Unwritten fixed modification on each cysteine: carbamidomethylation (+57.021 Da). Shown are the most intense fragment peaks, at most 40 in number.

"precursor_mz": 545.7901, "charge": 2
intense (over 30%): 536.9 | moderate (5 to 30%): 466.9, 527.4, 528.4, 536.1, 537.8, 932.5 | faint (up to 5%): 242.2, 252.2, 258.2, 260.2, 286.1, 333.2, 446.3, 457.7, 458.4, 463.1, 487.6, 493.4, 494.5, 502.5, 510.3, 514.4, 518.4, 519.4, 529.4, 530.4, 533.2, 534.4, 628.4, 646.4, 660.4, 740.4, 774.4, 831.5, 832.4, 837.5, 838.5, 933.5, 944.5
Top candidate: SATGNTILGEK (prob. 99%)
Mods: none
Theoretical neutral mass: 1089.5666 Da
Intensity explained: 61%
Cleavages seen: 7 of 10
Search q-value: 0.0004
Measured neutral mass: 1089.566 Da
Residues whose order the peaks leave open: G4-N5, T6-I7, G9-E10
Ion assignments: y3 +GEK (333.2) | y4 +L (446.3) | y6 +TI (660.4) | y8 +GN (831.5) | y9 +T (932.5) | y9++ (466.9) | y10++ +A (502.5) | b10 (944.5) | b7-NH3 (628.4) | prec-H2O++ (536.9) | y8 isotope (832.4) | y9 isotope (933.5)

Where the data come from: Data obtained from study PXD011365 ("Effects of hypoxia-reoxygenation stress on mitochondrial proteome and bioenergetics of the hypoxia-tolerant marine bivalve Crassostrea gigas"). Sampled organism(s): Magallana gigas. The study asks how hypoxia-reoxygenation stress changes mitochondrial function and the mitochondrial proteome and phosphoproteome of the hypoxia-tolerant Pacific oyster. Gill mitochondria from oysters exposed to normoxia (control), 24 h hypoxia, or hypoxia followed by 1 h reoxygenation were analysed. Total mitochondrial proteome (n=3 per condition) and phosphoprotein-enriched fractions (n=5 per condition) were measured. The digesting enzyme was trypsin. Fragments were measured at unit resolution, so match them within 0.5 m/z.